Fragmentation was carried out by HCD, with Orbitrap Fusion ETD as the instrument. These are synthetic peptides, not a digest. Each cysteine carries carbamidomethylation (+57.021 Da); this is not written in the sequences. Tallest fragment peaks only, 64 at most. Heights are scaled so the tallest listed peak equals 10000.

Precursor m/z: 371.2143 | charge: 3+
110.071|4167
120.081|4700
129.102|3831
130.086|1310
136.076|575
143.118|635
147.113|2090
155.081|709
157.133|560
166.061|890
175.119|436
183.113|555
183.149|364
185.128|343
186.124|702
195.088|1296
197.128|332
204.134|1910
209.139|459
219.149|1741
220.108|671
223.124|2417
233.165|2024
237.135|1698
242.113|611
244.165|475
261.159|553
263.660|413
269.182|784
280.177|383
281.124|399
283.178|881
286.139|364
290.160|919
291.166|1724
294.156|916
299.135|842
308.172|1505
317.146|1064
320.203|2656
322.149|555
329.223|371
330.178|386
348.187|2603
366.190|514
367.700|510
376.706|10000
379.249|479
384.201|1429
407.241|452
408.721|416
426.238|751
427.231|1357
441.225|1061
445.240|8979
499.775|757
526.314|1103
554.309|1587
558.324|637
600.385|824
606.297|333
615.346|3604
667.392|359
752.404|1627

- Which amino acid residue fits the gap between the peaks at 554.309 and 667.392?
  The residue mass of leucine or isoleucine (L/I) is 113.084, which matches the gap of 113.083.

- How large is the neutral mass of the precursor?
  (m/z − 1.00728) × 3 = 1110.621 Da.

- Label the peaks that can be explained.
  147.113: y1+ +K
204.134: y2+ +G
291.166: y3+ +S
348.187: y4+ +G
445.240: y5+ +P
223.124: y5++
558.324: y6+ +L
615.346: y7+ +G
752.404: y8+ +H
376.706: y8++
426.238: y9++ +V
499.775: y10++ +F
261.159: b2+ +LF
554.309: b5+ +VHG
667.392: b6+ +L
129.102: y1-H2O+
130.086: y1-NH3+
186.124: y2-H2O+
330.178: y4-H2O+
427.231: y5-H2O+
367.700: y8-H2O++
233.165: a2+
526.314: a5+
155.081: internal-PG
195.088: internal-HG
209.139: internal-VH-CO
237.135: internal-VH
242.113: internal-PGS
294.156: internal-VHG
299.135: internal-PGSG
308.172: internal-HGL
384.201: internal-FVH
407.241: internal-VHGL
441.225: internal-FVHG
110.071: H immonium
120.081: F immonium

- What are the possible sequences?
  LFVHGLPGSGK
Estimated probability: 0.99

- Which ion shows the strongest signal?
  m/z 376.706 is assigned as y8++, that is, the last 8 residues (HGLPGSGK), charge 2+.